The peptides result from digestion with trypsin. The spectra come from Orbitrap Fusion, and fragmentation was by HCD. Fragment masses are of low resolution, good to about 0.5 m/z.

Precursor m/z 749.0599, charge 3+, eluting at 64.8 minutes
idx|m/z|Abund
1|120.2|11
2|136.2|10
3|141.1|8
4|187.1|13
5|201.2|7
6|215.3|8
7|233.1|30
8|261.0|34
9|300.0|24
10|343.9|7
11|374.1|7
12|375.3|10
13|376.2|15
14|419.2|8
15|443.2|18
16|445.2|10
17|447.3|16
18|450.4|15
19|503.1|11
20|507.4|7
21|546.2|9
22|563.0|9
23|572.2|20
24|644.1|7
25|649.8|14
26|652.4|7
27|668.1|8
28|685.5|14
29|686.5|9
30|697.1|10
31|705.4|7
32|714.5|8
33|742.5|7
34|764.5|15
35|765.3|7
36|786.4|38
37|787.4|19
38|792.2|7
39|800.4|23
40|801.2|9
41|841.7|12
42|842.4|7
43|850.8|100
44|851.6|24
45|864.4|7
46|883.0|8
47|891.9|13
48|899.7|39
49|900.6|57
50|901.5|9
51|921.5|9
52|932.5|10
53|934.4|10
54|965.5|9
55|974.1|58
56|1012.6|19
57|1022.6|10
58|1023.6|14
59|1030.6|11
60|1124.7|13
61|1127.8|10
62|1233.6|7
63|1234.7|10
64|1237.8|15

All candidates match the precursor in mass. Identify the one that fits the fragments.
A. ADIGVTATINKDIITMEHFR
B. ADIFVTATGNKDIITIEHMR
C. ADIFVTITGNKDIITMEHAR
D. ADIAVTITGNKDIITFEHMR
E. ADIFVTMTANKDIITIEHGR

B.

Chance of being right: 0.99
Peak annotations:
850.8  y15 2+
899.7  y7
786.4  y6
800.4  y14 2+
572.2  y4
1012.6  y8
787.4  y6 iso1
443.2  y3
447.3  b4
764.5  y13 2+
450.4  y7 2+
685.5  y5 or y11 2+
187.1  b2
841.7  y15-H2O 2+
120.2  imm F
1127.8  y9
546.2  b5
1233.6  b12